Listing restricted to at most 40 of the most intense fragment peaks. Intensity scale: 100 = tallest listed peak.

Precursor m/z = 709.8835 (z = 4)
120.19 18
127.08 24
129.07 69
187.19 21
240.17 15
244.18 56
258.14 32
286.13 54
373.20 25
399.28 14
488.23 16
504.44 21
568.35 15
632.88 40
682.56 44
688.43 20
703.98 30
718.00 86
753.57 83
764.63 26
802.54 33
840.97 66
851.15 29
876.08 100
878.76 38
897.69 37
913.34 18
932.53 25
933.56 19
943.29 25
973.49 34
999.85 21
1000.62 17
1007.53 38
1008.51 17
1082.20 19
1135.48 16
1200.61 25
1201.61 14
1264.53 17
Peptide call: unassigned

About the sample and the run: Protein digestion was performed with trypsin. Peptides were fragmented with HCD and the spectra were recorded on Orbitrap Fusion. Fragment masses are of low resolution, good to about 0.5 m/z.